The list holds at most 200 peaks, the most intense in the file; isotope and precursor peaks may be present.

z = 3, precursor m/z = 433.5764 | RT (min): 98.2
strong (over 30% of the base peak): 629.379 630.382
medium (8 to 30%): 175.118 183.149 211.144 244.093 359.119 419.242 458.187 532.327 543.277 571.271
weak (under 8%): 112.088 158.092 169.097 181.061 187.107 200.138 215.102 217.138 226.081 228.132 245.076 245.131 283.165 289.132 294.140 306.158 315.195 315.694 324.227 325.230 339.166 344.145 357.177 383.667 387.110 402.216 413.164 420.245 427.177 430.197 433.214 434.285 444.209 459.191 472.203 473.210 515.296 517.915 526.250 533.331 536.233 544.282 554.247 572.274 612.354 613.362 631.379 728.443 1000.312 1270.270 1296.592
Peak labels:
175.12: y1
306.16: y2
419.24: y3
532.33: y4
629.38: y5
315.20: y5++
728.44: y6
215.10: b2
344.15: b3
458.19: b4
571.27: b5
158.09: y1-NH3
289.13: y2-NH3
402.22: y3-NH3
515.30: y4-NH3
612.35: y5-NH3
554.25: b5-NH3
187.11: a2
543.28: a5
183.15: int. PI-CO
200.14: int. NI-CO
211.14: int. PI
217.14: int. LM-CO
226.08: int. EN-H2O
228.13: int. NI
244.09: int. EN
245.08: int. DE
245.13: int. LM
324.23: int. PIL
339.17: int. ENI-H2O
357.18: int. ENI
359.12: int. DEN
472.20: int. DENI
112.09: imm(R-NH3)
315.69: y5++ iso1
325.23: int. PIL iso1
420.25: y3 iso1
459.19: b4 iso1
473.21: int. DENI iso1
533.33: y4 iso1
544.28: a5 iso1
572.27: b5 iso1
613.36: y5-NH3 iso1
630.38: y5 iso1
631.38: y5 iso2
Proposed sequence: VDENIVPILMR
Match confidence: confident, 99%
Lower-ranked matches: none found
Chemical formula: C57H99N15O17S
Calculated monoisotopic mass: 1297.7064 Da
Precursor mass error: +0.7 ppm
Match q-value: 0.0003
Protein: DUF1858 domain-containing protein (GXM18_22615, A0ABX6JGS8)
Protein positions: 16-26
Species: Blautia producta
Observed mass: 1297.707 Da

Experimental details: In terms of species, the sample is from Blautia producta ATCC 27340 = DSM 2950. Cells were lysed by freeze-thaw in guanidine buffer. Large proteins were depleted by ACN precipitation with NaCl/TFA (acidic) or TEAB (basic). Samples were trypsin-digested for bottom-up C18 nanoLC-MS/MS (Q Exactive Plus, DDA HCD) or run intact by top-down C4 LC-FAIMS-MS/MS (Orbitrap Fusion Lumos). Sample conditions: strain: DSM 2950; genome: CP039126; material: cells; time: exponential phase; medium: YCFA; extract: low-molecular-weight fraction, basic depletion (ACN/TEAB). The digest was prepared with trypsin. Method used for fragmentation: HCD.